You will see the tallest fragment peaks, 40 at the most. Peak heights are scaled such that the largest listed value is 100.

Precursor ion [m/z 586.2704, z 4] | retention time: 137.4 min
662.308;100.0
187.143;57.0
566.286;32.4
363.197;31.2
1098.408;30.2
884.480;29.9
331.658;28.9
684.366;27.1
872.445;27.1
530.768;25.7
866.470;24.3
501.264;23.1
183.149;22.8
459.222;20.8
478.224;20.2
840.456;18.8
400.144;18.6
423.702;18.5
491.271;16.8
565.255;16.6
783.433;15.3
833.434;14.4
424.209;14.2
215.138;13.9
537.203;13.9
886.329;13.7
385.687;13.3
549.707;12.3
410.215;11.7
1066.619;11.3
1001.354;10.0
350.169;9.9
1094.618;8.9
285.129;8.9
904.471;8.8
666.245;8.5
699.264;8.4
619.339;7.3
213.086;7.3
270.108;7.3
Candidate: TLFHNPHVNALPDGYEHHDE [confident]
Molecular formula: C104H144N30O33
Share of listed intensity explained: 32%
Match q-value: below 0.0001
Protein match: Cytochrome c oxidase subunit 6A1, mitochondrial isoform X1 (cox6a1, A0AC58G6A6)
Position in protein: 141-160
Protein's organism: Danio rerio
Observed mass: 2341.052 Da
Order taken from the database: T1-L2, F3-H7, V8-N9, G14-Y15, H18-E20
Explained peaks: 187.143: a2, 215.138: b2, 270.108: PDG internal, 400.144: y3, 424.209: b7++, 530.768: b9++, 537.203: y4, 549.707: y9++, 566.286: b10++, 666.245: y5, 886.329: y7, 1001.354: y8, 1098.408: y9

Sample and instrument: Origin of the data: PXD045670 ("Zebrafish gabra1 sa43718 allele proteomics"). The sample was sourced from Danio rerio. Recorded for this sample: material: whole brain homogenate. Peptides were generated by digestion with trypsin. The instrument was Q Exactive.